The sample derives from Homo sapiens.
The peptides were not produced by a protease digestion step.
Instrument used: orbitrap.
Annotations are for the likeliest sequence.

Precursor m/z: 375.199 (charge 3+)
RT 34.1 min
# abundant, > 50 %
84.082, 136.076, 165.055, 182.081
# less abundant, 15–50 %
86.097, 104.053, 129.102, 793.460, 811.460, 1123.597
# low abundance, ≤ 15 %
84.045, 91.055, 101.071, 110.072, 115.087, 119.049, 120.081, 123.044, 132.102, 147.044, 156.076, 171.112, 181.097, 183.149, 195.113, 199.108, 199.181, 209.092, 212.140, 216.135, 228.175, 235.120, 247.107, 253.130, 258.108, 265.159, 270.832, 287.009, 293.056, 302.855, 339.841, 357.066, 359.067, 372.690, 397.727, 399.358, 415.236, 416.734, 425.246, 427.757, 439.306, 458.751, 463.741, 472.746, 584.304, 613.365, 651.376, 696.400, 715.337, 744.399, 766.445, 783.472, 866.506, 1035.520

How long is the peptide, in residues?
A total of 9 residues.

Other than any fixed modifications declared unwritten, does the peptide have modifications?
None to report.

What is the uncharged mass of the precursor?
Neutral mass: 1122.575 Da; formula: (m/z − 1.00728) × 3.

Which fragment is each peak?
y(1) (182.081); b(2) (228.175); b(5) (613.365); b(7) (811.460); b(7)-H2O (793.460); b(7)-NH3²⁺ (397.727); a(7) (783.472); imm. E-H2O (84.045); imm. K-NH3 (84.082); imm. Q (101.071); imm. M (104.053); imm. Y (136.076)

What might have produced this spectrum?
KVKQEPTMY
Probability correct: 0.98

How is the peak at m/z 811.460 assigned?
The signal at m/z 811.460 corresponds to b(7), namely the first 7 residues (KVKQEPT), charge 1+.

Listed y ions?
y1.

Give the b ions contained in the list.
b2, b5 and b7.